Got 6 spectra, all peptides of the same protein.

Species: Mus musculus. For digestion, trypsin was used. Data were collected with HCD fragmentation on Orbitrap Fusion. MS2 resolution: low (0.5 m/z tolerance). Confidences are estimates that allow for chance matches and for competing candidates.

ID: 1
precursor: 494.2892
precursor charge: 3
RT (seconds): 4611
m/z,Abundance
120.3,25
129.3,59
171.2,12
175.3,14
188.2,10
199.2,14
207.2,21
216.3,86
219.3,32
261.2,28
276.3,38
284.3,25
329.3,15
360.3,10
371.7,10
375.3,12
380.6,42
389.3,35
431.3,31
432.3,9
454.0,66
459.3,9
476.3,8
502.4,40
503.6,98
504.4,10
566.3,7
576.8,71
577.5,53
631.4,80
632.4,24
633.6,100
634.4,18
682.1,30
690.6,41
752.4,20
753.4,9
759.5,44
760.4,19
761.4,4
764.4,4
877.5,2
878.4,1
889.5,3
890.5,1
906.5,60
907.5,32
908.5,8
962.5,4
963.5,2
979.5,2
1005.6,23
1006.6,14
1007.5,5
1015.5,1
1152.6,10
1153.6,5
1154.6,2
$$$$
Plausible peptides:
1. TNLFVFKELLTR [0.99]
Assigned peaks: 175.3 = y1, 276.3 = y2, 389.3 = y3, 502.4 = y4, 631.4 = y5, 759.5 = y6, 380.6 = y6^2, 906.5 = y7, 454.0 = y7^2, 1005.6 = y8, 503.6 = y8^2, 1152.6 = y9, 576.8 = y9^2, 633.6 = y10^2, 690.6 = y11^2, 216.3 = b2, 329.3 = b3, 476.3 = b4, 979.5 = b8, 889.5 = y7-NH3, 199.2 = b2-NH3, 459.3 = b4-NH3, 962.5 = b8-NH3, 188.2 = a2, 120.3 = immonium F, 632.4 = y5 M+1, 760.4 = y6 M+1, 890.5 = y7-NH3 M+1, 907.5 = y7 M+1, 963.5 = b8-NH3 M+1, 1006.6 = y8 M+1, 1153.6 = y9 M+1

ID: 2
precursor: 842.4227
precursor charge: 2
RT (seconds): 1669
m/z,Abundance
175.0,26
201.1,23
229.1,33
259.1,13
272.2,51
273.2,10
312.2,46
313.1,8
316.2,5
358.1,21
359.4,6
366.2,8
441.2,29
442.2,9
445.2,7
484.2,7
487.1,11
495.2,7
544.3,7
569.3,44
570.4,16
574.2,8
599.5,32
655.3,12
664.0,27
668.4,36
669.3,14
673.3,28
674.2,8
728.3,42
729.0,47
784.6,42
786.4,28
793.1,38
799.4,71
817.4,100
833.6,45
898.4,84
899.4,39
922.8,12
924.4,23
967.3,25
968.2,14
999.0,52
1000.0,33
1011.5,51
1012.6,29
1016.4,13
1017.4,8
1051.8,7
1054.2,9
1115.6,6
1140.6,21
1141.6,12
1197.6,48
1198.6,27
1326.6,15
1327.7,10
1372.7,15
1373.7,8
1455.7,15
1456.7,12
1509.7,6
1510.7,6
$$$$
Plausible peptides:
1. VEEEGEIVMVKEHR [0.99]
Assigned peaks: 175.0 = y1, 312.2 = y2, 441.2 = y3, 569.3 = y4, 668.4 = y5, 799.4 = y6, 898.4 = y7, 1011.5 = y8, 1140.6 = y9, 1197.6 = y10, 599.5 = y10^2, 1326.6 = y11, 664.0 = y11^2, 1455.7 = y12, 728.3 = y12^2, 793.1 = y13^2, 229.1 = b2, 358.1 = b3, 487.1 = b4, 544.3 = b5, 673.3 = b6, 786.4 = b7, 1016.4 = b9, 1115.6 = b10, 1372.7 = b12, 1509.7 = b13, 655.3 = b6-H2O, 201.1 = a2, 833.6 = precursor-H2O^2, 442.2 = y3 M+1, 570.4 = y4 M+1, 669.3 = y5 M+1, 674.2 = b6 M+1, 899.4 = y7 M+1, 1012.6 = y8 M+1, 1017.4 = b9 M+1, 1141.6 = y9 M+1, 1198.6 = y10 M+1, 1327.7 = y11 M+1, 1373.7 = b12 M+1, 1456.7 = y12 M+1, 1510.7 = b13 M+1

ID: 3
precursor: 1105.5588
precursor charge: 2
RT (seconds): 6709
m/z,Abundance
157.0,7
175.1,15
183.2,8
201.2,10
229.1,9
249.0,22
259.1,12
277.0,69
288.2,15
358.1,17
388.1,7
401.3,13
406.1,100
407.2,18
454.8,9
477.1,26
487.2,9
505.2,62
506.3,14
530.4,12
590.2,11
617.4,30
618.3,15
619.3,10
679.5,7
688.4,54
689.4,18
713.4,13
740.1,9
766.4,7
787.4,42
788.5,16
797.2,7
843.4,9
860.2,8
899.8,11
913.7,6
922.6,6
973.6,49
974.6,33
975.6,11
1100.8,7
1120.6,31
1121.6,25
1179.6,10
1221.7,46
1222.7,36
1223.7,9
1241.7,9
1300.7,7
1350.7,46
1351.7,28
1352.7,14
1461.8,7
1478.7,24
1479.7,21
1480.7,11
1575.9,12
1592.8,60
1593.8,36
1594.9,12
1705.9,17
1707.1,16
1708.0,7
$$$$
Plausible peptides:
1. FEEVINQETFWVASEILR [0.99]
Assigned peaks: 175.1 = y1, 288.2 = y2, 401.3 = y3, 530.4 = y4, 617.4 = y5, 688.4 = y6, 787.4 = y7, 973.6 = y8, 1120.6 = y9, 1221.7 = y10, 1350.7 = y11, 1478.7 = y12, 740.1 = y12^2, 1592.8 = y13, 797.2 = y13^2, 1705.9 = y14, 277.0 = b2, 406.1 = b3, 505.2 = b4, 618.3 = b5, 157.0 = y1-H2O, 1461.8 = y12-NH3, 259.1 = b2-H2O, 388.1 = b3-H2O, 487.2 = b4-H2O, 843.4 = b7-NH3, 249.0 = a2, 477.1 = a4, 590.2 = a5, 407.2 = b3 M+1, 506.3 = b4 M+1, 689.4 = y6 M+1, 788.5 = y7 M+1, 974.6 = y8 M+1, 1121.6 = y9 M+1, 1222.7 = y10 M+1, 1351.7 = y11 M+1, 1479.7 = y12 M+1, 1707.1 = y14 M+1

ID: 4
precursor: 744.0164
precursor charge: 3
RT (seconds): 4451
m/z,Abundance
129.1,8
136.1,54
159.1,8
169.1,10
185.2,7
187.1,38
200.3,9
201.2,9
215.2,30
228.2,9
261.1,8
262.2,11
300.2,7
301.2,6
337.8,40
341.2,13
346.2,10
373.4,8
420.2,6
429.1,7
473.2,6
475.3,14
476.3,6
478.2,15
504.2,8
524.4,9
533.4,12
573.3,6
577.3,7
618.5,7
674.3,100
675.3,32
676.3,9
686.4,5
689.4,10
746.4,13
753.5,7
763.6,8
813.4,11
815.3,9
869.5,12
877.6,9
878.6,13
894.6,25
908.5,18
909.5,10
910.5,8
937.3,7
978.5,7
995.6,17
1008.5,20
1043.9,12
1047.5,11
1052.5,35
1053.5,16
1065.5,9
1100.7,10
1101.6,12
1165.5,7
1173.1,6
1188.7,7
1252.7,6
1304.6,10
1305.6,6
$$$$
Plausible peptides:
1. TLMEPDQYSLGSYAPVSESR [0.99]
Assigned peaks: 262.2 = y2, 478.2 = y4, 577.3 = y5, 674.3 = y6, 337.8 = y6^2, 908.5 = y8, 995.6 = y9, 1052.5 = y10, 1165.5 = y11, 1252.7 = y12, 878.6 = y16^2, 1008.5 = y18^2, 215.2 = b2, 346.2 = b3, 475.3 = b4, 815.3 = b7, 1065.5 = b9, 533.4 = b9^2, 763.6 = y14-H2O^2, 869.5 = y16-H2O^2, 1047.5 = b9-H2O, 1304.6 = b12-H2O, 187.1 = a2, 136.1 = immonium Y, 476.3 = b4 M+1, 675.3 = y6 M+1, 909.5 = y8 M+1, 1053.5 = y10 M+1

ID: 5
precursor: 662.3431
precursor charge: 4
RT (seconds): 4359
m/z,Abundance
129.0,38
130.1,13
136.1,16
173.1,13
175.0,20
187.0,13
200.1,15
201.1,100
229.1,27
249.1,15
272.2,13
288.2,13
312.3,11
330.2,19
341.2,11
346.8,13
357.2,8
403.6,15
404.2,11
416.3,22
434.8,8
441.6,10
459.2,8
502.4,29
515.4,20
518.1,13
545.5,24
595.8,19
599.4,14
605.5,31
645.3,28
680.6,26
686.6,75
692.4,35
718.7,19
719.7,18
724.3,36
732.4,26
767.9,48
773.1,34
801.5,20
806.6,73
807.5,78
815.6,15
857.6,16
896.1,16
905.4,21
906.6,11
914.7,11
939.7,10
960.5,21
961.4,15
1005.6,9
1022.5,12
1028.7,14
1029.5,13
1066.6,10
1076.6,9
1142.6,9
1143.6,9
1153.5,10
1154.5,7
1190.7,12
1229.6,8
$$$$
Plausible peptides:
1. DLTFLHEGNDSKVDGLVNFEKLR [0.99]
Assigned peaks: 175.0 = y1, 288.2 = y2, 416.3 = y3, 545.5 = y4, 692.4 = y5, 346.8 = y5^2, 806.6 = y6, 905.4 = y7, 1190.7 = y10, 595.8 = y10^2, 645.3 = y11^2, 896.1 = y16^2, 960.5 = y17^2, 1029.5 = y18^2, 686.6 = y18^3, 724.3 = y19^3, 773.1 = y20^3, 229.1 = b2, 330.2 = b3, 1142.6 = b10, 1229.6 = b11, 1076.6 = y19-H2O^2, 459.2 = b4-H2O, 201.1 = a2

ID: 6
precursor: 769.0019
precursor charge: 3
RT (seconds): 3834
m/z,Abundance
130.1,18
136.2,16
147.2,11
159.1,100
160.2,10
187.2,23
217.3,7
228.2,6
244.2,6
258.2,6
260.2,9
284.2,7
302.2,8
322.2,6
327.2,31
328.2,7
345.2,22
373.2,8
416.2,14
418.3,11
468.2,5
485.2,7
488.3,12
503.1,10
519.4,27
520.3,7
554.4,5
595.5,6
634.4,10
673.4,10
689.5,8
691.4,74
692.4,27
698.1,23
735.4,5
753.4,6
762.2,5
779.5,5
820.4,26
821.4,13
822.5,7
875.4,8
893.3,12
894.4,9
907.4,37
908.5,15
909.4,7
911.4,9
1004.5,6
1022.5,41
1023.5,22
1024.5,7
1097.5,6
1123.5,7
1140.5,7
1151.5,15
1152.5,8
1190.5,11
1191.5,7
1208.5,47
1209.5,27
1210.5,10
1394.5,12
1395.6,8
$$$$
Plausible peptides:
1. ASWASSTGYWGEDSEGDTGTIK [0.99]
Assigned peaks: 147.2 = y1, 260.2 = y2, 418.3 = y4, 519.4 = y5, 634.4 = y6, 691.4 = y7, 820.4 = y8, 907.4 = y9, 1022.5 = y10, 1151.5 = y11, 1208.5 = y12, 1394.5 = y13, 698.1 = y13^2, 779.5 = y14^2, 345.2 = b3, 416.2 = b4, 911.4 = b9, 1097.5 = b10, 130.1 = y1-NH3, 1004.5 = y10-H2O, 327.2 = b3-H2O, 485.2 = b5-H2O, 673.4 = y7-H2O or b7-H2O, 136.2 = immonium Y, 520.3 = y5 M+1, 692.4 = y7 M+1, 821.4 = y8 M+1, 908.5 = y9 M+1, 1152.5 = y11 M+1, 1209.5 = y12 M+1, 1395.6 = y13 M+1

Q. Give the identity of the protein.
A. Rap guanine nucleotide exchange factor 2 (Rapgef2, Q8CHG7).

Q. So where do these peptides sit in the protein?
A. VEEEGEIVMVKEHR (245-258), TNLFVFKELLTR (465-476), FEEVINQETFWVASEILR (760-777), DLTFLHEGNDSKVDGLVNFEKLR (876-898), TLMEPDQYSLGSYAPVSESR (1192-1211), ASWASSTGYWGEDSEGDTGTIK (1323-1344).

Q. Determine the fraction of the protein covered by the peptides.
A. Coverage by residue: 109 of 1496 (7%).